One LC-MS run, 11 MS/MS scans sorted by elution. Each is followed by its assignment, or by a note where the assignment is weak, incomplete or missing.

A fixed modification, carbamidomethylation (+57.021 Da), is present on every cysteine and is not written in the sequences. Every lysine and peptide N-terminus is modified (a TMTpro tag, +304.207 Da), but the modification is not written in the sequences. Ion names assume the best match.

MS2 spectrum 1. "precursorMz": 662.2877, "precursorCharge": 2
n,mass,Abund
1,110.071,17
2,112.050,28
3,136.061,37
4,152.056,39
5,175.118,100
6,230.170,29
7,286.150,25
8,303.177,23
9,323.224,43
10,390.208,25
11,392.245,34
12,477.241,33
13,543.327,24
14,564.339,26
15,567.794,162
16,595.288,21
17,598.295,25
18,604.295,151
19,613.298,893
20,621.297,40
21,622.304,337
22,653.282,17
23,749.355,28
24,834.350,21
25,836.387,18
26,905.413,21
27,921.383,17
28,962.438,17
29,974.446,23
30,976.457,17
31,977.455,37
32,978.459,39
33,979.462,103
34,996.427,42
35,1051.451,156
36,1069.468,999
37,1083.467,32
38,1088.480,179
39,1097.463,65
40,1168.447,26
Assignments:
ion	m/z
y1	175.12
y2-NH3	286.15
y2	303.18
y3	390.21
b1	392.25
y4	477.24
precursor-H3PO4²⁺	613.30
b3-H3PO4	621.30
precursor-H2O²⁺	653.28
b4-H3PO4	749.36
y7-H3PO4	834.35
b5-H3PO4	836.39
Interpretation: SCS(+79.97)QSSQR (confidence 0.95)
Modifications: phosphorylation on S3
Formula: C41[13C]7H84N15[15N]2O22PS
Bond coverage: 5 of 7
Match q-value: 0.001
Source protein: Transmembrane protein 131 (Tmem131, O70472)

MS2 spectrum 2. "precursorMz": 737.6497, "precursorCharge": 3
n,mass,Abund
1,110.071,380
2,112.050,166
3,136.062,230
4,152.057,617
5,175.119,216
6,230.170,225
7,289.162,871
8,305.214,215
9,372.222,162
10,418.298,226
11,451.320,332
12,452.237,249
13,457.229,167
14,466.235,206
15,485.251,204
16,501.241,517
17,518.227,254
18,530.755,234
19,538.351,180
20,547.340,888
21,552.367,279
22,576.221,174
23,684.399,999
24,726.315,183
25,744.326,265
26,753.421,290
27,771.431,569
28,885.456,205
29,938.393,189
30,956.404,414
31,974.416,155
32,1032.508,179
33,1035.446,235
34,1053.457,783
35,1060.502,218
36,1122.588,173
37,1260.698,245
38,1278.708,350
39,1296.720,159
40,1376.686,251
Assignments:
ion	m/z
imm H	110.07
y1	175.12
y2	289.16
whole tag	305.21
b1	418.30
b5-H2O²⁺	457.23
b5²⁺	466.24
y4	501.24
b6²⁺	530.76
b2	547.34
y10²⁺	576.22
b3	684.40
y7-H3PO4	744.33
b4-H2O	753.42
b4	771.43
y9-H3PO4	956.40
a6	1032.51
y10-H3PO4	1053.46
b6	1060.50
Interpretation: LEHSCEPPDSSS(+79.97)PDNR (confidence 0.70); LEHSCEPPDS(+79.97)SSPDNR (confidence 0.15); LEHSCEPPDSS(+79.97)SPDNR (confidence 0.15)
The peaks do not settle the modification site.
Source protein: Interleukin-1 receptor-associated kinase 4 (Irak4, Q8R4K2)

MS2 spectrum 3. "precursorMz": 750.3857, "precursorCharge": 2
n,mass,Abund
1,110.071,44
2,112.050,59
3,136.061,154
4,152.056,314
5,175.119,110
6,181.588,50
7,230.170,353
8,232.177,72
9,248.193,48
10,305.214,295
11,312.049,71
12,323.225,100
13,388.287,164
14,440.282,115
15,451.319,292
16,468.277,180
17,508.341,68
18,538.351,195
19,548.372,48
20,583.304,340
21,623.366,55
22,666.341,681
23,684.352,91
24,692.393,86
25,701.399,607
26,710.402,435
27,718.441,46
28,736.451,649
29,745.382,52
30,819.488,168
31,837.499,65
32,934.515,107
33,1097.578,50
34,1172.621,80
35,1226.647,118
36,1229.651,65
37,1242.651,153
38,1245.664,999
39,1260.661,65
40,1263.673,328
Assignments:
ion	m/z
whole tag	305.21
a1	440.28
y1	451.32
b1	468.28
y2	538.35
b2	583.30
b3-H3PO4	666.34
precursor-H3PO4²⁺	701.40
y4-H2O	718.44
y4	736.45
y5-H3PO4	819.49
y6-H3PO4	934.52
Interpretation: YDT(+79.97)PTSK (confidence 0.98)
Modifications: phosphorylation on T3
Formula: C51[13C]14H105N10[15N]4O23P
Bond coverage: 5 of 6
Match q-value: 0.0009
Source protein: Histone-lysine N-methyltransferase SETD2 (Setd2, E9Q5F9)

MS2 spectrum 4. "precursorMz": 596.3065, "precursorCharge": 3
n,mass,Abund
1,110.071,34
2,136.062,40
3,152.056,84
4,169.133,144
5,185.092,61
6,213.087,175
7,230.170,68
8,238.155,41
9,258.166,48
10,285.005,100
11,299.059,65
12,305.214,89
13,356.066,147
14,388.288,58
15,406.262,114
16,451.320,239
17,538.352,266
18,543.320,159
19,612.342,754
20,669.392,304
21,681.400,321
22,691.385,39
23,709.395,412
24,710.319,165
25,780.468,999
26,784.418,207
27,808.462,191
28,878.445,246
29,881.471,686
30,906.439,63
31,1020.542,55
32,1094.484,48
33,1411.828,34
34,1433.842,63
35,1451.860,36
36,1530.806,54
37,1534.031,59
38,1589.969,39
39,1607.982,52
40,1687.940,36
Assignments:
ion	m/z
imm H	110.07
internal-PD-CO	185.09
internal-PD	213.09
whole tag	305.21
b1	406.26
y1	451.32
y2	538.35
b2	543.32
b3-H3PO4	612.34
y3	669.39
b4-H3PO4	709.40
b3	710.32
y4	784.42
b5-H3PO4	808.46
a5	878.45
y5	881.47
b5	906.44
b7-H3PO4	1020.54
Interpretation: THS(+79.97)PVPDMSK (confidence 0.99)
Modifications: phosphorylation on S3
Formula: C62[13C]14H126N15[15N]4O25PS
Bond coverage: 8 of 9
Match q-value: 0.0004
Source protein: Zinc finger CCHC domain-containing protein 8 (Zcchc8, Q9CYA6)

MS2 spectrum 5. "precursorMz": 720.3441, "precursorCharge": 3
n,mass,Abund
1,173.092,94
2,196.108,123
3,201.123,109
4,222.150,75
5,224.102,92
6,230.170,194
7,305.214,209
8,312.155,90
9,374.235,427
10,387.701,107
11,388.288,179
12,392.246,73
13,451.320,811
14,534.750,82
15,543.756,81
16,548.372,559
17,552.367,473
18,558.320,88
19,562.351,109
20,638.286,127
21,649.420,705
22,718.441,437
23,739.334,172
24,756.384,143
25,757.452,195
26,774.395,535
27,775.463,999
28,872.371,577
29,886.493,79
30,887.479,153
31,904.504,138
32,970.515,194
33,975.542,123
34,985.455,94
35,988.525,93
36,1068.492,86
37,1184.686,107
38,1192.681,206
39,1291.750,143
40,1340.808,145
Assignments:
ion	m/z
internal-TA	173.09
whole tag	305.21
y1	451.32
y2	552.37
b3-H3PO4	558.32
b3-H2O	638.29
y3	649.42
y4-H3PO4	718.44
b4-H2O	739.33
b5-H3PO4	774.40
y5-H3PO4	775.46
b5	872.37
b6-H3PO4	887.48
y6-H3PO4	904.50
y7-H3PO4	975.54
b6	985.46
b7-H3PO4	988.53
b7-H2O	1068.49
Interpretation: S(+79.97)PSTDITAEGS(+79.97)PTK (confidence 0.95)
Modifications: phosphorylation on S1 and phosphorylation on S11
Formula: C73[13C]14H147N17[15N]4O37P2
Bond coverage: 5 of 13
Source protein: Potassium voltage-gated channel subfamily KQT member 5 (Kcnq5, Q9JK45)

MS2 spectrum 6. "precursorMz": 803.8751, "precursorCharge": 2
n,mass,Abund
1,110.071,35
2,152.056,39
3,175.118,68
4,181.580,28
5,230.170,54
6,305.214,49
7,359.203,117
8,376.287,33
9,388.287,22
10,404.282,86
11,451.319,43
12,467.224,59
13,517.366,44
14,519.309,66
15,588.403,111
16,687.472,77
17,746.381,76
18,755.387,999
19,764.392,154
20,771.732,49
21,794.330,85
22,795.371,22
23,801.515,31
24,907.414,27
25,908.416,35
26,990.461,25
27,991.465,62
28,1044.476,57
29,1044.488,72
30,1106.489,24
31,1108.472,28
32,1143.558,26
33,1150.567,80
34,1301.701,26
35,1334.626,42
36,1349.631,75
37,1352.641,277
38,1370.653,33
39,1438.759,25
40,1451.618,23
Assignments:
ion	m/z
y1	175.12
whole tag	305.21
y3	359.20
a1	376.29
b1	404.28
b2	519.31
precursor-NH3²⁺	795.37
y10-H3PO4	990.46
b9-H3PO4	1150.57
Interpretation: VDSPFSSGS(+79.97)PSR (confidence 0.45); VDS(+79.97)PFSSGSPSR (confidence 0.25); VDSPFSS(+79.97)GSPSR (confidence 0.10); VDSPFS(+79.97)SGSPSR (confidence 0.05)
The peaks do not settle the modification site.
Source protein: 5'-AMP-activated protein kinase subunit gamma-2 (Prkag2, Q91WG5)
Another precursor seems to contribute: VLAVNQENEHLM(+15.99)EDYER [z=3] - y3 467.22, b2 517.37, b3 588.40, b4 687.47, b5 801.52, y8 1108.47, b9 1301.70, b10 1438.76

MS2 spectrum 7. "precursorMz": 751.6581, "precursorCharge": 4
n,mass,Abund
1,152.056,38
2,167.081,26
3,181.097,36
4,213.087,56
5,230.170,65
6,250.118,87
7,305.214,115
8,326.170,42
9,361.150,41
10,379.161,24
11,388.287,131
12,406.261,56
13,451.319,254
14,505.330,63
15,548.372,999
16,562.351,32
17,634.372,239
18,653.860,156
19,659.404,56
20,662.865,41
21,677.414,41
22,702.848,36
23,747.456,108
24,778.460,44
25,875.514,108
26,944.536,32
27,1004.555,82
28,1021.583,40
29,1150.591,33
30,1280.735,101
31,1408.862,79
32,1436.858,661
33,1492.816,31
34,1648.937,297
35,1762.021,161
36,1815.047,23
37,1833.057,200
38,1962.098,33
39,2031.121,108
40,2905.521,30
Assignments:
ion	m/z
internal-PD	213.09
whole tag	305.21
internal-PDL	326.17
b1	406.26
y1	451.32
b2	505.33
y2	548.37
internal-EK	562.35
b3	634.37
y3-H2O	659.40
y3	677.41
b4	747.46
y4	778.46
b5	875.51
y6-H3PO4	944.54
b6	1004.56
a7	1408.86
b7	1436.86
b9	1648.94
b10	1762.02
b11-H2O	1815.05
b11	1833.06
b12	1962.10
b13-H3PO4	2031.12
Interpretation: TVELQEKPDLAES(+79.97)PTEPK (confidence 0.99)
Modifications: phosphorylation on S13
Formula: C111[13C]21H219N24[15N]6O45P
Bond coverage: 15 of 17
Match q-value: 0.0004
Source protein: Ribosomal RNA-processing protein 7 homolog A (Rrp7a, Q9D1C9)

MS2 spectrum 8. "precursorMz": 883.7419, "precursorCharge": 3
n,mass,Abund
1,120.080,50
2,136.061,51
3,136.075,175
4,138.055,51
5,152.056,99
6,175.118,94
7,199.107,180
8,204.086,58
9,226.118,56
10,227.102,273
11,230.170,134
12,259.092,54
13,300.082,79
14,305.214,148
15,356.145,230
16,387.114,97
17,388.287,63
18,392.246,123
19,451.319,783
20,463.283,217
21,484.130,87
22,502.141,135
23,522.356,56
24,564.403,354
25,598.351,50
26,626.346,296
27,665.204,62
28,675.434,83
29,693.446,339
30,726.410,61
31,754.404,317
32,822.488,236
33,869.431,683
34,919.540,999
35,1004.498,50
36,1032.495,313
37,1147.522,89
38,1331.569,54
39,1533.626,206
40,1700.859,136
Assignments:
ion	m/z
imm Y	136.08
internal-PE-CO	199.11
internal-PE	227.10
internal-EE	259.09
whole tag	305.21
internal-PEE	356.15
b1	392.25
y1	451.32
b2	463.28
y2	564.40
a3	598.35
b3	626.35
y3-H2O	675.43
y3	693.45
a4	726.41
b4	754.40
y4	822.49
b5	869.43
y5	919.54
a6	1004.50
b6	1032.50
b7	1147.52
b9-H3PO4	1331.57
b11-H3PO4	1533.63
Interpretation: SAYQDYDS(+79.97)DSDVPEELK (confidence 0.65); SAYQDYDSDS(+79.97)DVPEELK (confidence 0.30)
The peaks do not settle the modification site.
Source protein: Syndetin (Vps50, Q8CI71)

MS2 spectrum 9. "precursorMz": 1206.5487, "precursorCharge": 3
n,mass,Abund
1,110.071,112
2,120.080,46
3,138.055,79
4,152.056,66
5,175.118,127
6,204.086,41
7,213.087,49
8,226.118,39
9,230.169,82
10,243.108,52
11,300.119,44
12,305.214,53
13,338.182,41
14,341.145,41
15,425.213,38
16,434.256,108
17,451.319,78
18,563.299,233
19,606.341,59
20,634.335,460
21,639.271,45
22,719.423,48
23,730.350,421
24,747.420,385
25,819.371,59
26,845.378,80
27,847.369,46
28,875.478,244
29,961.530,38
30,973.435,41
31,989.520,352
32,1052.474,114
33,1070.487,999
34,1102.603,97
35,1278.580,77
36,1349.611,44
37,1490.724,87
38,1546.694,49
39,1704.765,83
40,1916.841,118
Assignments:
ion	m/z
imm H	110.07
imm F	120.08
y1	175.12
internal-PD	213.09
internal-PQ	226.12
internal-QN	243.11
internal-PDS	300.12
whole tag	305.21
y2	338.18
internal-PQD	341.15
y3	425.21
b1	434.26
b2	563.30
a3	606.34
b3	634.34
a4	719.42
y6	730.35
b4	747.42
y7	845.38
b5	875.48
a6	961.53
y8	973.44
b6	989.52
y9-H2O	1052.47
y9	1070.49
b7	1102.60
y11	1278.58
y12	1349.61
b11	1490.72
y14-H3PO4	1546.69
y16-H3PO4	1704.77
y18-H3PO4	1916.84
Interpretation: EEALQNISADDLPDSAS(+79.97)QAAHPQDSAFSYR (confidence 0.80); EEALQNISADDLPDS(+79.97)ASQAAHPQDSAFSYR (confidence 0.20)
The peaks do not settle the modification site.
Source protein: GTPase-activating protein and VPS9 domain-containing protein 1 (Gapvd1, Q6PAR5)

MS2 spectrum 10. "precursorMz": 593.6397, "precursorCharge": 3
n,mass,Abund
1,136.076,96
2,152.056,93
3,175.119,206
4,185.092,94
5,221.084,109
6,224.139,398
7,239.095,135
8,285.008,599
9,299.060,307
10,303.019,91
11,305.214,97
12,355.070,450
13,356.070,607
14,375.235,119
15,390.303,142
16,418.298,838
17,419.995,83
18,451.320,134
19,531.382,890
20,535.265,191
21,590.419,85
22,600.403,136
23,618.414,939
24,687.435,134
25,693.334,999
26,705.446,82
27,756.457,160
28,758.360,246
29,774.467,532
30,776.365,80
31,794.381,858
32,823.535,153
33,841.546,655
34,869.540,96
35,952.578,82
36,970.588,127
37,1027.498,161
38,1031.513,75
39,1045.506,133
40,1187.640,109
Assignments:
ion	m/z
y1	175.12
whole tag	305.21
y3	375.24
a1	390.30
b1	418.30
b2	531.38
y4	535.27
a3	590.42
b3-H2O	600.40
b3	618.41
b4-H2O	687.44
y6	693.33
b4	705.45
b5-H3PO4	774.47
y7-H2O	776.37
y7	794.38
Interpretation: LLSSS(+79.97)LTTGCSLR (confidence 0.90); LLSS(+79.97)SLTTGCSLR (confidence 0.05)
The peaks do not settle the modification site.
Modifications: phosphorylation on S5
Formula: C65[13C]7H129N18[15N]2O27PS
Bond coverage: 9 of 12
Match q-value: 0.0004
Source protein: N-alpha-acetyltransferase 30 (Naa30, Q8CES0)

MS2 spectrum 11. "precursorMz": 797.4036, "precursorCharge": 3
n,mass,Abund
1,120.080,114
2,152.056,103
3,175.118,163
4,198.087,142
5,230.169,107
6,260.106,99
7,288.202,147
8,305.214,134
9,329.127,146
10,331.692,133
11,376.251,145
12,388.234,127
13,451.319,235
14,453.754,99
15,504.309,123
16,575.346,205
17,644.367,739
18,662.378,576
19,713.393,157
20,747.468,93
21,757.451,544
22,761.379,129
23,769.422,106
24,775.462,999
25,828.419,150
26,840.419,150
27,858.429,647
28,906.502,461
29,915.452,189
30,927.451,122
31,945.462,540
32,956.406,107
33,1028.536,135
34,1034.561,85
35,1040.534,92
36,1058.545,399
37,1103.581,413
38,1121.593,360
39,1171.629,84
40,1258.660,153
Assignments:
ion	m/z
y1	175.12
internal-MQ	260.11
y2	288.20
whole tag	305.21
b1	376.25
b2	504.31
b3	575.35
b4-H2O	644.37
b4	662.38
a5	747.47
b5-H2O	757.45
y7-H3PO4	761.38
b5	775.46
y8-H3PO4	858.43
b6	906.50
y9-H3PO4	945.46
y8	956.41
b7	1034.56
y10-H3PO4	1058.55
b8-H2O	1103.58
b8	1121.59
y11-H3PO4	1171.63
y12-H3PO4	1258.66
Interpretation: AQASLMQSLLSPSETSS(+79.97)LR (confidence 0.40); AQASLMQSLLSPSETS(+79.97)SLR (confidence 0.25); AQASLMQSLLSPSET(+79.97)SSLR (confidence 0.20); AQASLMQSLLSPS(+79.97)ETSSLR (confidence 0.10)
The peaks do not settle the modification site.
Source protein: FERM, RhoGEF and pleckstrin domain protein 2 (Farp2, D3Z4C0)

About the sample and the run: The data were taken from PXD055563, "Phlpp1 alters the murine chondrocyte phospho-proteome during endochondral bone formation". Species: Mus musculus. Cell lysis in SDS/TEAB, S-trap trypsin digestion, TMTpro labelling, basic pH fractionation into 12 concatenated fractions; part analysed as total proteome, rest Fe-NTA phosphopeptide enriched; nanoLC C18 120 min gradient, Orbitrap Eclipse DDA. Experimental condition: material: chondrocytes; extract: phosphopeptide enriched (Fe-NTA); fraction: 07. Cleavage enzyme: trypsin.